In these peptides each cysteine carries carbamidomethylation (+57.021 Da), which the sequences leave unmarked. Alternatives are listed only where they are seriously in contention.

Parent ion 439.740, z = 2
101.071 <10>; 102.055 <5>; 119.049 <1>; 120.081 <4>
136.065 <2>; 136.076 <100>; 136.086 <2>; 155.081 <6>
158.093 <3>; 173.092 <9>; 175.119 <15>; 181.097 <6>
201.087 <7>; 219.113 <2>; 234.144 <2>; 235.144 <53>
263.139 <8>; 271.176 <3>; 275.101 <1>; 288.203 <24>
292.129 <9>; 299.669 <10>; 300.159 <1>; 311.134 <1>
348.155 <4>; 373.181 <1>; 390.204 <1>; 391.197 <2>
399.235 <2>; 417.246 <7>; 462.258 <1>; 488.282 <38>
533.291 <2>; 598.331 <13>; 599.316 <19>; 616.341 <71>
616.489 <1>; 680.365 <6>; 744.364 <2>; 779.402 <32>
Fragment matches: 101.071 = imm(Q) | 102.055 = imm(E) | 136.076 = imm(Y) | 158.093 = y1-NH3 | 173.092 = int. AE-CO | 175.119 = y1 | 201.087 = int. AE | 235.144 = a2 | 263.139 = b2 | 271.176 = y2-NH3 | 288.203 = y2 | 292.129 = int. YQ | 299.669 = y5-H2O++ | 300.159 = y5-NH3++ | 390.204 = y6++ | 391.197 = b3 | 399.235 = y3-H2O | 417.246 = y3 | 488.282 = y4 | 598.331 = y5-H2O | 599.316 = y5-NH3 | 616.341 = y5 | 779.402 = y6
Proposed peptide: VYQAELR
How sure: firm
Modifications: none | Calculated monoisotopic mass: 877.4658 Da | Share of listed intensity explained: 91% | Protein: Glial fibrillary acidic protein (GFAP, P14136) | Position in protein: 115-121 | Protein's organism: Homo sapiens | Termini: one end was not made by the enzyme | Residues whose order the peaks leave open: none

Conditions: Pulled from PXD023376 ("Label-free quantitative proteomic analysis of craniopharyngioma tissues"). Material from Homo sapiens was analysed. Label-free proteomic comparison of the two craniopharyngioma subtypes, adamantinomatous (ACP) and papillary (PCP), using frozen tumor tissue. Six ACP and six PCP tumors were each analysed by single-run LC-MS/MS to find subtype-associated protein changes. Experimental condition: material: tumor tissue; clinical group: adamantinomatous craniopharyngioma. The peptides result from digestion with trypsin. Spectra were acquired by HCD fragmentation; the instrument was Q Exactive Plus.